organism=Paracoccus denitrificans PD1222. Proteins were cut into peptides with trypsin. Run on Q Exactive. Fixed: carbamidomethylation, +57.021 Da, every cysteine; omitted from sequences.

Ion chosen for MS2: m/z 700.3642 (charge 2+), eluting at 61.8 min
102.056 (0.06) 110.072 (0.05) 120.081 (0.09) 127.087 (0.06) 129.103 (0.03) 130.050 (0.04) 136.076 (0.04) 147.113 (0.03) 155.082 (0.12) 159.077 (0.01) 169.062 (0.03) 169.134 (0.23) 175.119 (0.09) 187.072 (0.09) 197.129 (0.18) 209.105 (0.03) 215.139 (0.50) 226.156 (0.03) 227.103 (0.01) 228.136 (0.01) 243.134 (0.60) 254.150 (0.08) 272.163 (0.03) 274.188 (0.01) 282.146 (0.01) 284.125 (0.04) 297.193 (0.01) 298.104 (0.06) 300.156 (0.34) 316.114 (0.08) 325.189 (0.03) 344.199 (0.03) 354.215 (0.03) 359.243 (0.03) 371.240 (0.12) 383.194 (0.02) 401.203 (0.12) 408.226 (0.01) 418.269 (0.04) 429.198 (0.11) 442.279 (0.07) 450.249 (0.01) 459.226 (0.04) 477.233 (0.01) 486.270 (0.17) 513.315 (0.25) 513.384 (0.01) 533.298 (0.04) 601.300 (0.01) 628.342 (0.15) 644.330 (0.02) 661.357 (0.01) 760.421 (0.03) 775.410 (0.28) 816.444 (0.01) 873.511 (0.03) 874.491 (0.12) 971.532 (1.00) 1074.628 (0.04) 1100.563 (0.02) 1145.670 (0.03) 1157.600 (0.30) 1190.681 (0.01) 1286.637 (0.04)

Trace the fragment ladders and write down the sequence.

Precursor record: m/z 700.3642 | charge 2+ | neutral mass 1398.714 Da.

The y ions, taken from the C-terminus, build up from water plus a proton (19.018):
y1 175.119: +156.101 = R
y2 274.188: +99.069 = V
y3 371.240: +97.052 = P
y4 442.279: +71.039 = A
y5 513.315: +71.036 = A
y6 628.342: +115.027 = D
y7 775.410: +147.068 = F
y9 971.532: +196.122 = a gap consistent with P + V
y(n) 1157.600: +186.068 = a gap consistent with W, or A + D, or E + G
y(n) 1286.637: +129.037 = E
Step from the last y ion to MH+: 113.08 = L/I

The b series goes from the N-terminus, and its starting value is a proton (1.007):
b2 243.134: +242.127 = a gap consistent with E + L/I, or K + N
b3 300.156: +57.022 = G
b4 429.198: +129.042 = E

Partial sequence: LEGE{196.122}FDAAPVR. Each L may be isoleucine.

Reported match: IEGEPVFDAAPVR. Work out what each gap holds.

Gap 196.122 -> PV (196.121)
Calculated mass 1398.714 Da; observed 1398.714 Da.

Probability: 0.99
Identified fragments: y9 (971.532) | b2 (243.134) | a2 (215.139) | b3 (300.156) | y11 (1157.600) | y7 (775.410) | y5 (513.315) | PV-CO internal (169.134) | PV internal (197.129) | y9^2 (486.270) | y6 (628.342) | y3 (371.240) | a4 (401.203) | b4 (429.198) | y1 (175.119) | immonium F (120.081) | EG internal (187.072) | EGE internal (316.114) | y4 (442.279) | immonium E (102.056) | EGE-H2O internal (298.104) | PVFD internal (459.226) | y12 (1286.637) | GEP internal (284.125) | EG-H2O internal (169.062) | PVF internal (344.199) | y3-NH3 (354.215) | a3 (272.163) | GEPV internal (383.194) | PVFDAA internal (601.300) | EP internal (227.103) | EG-CO internal (159.077) | b3-H2O (282.146) | y2 (274.188)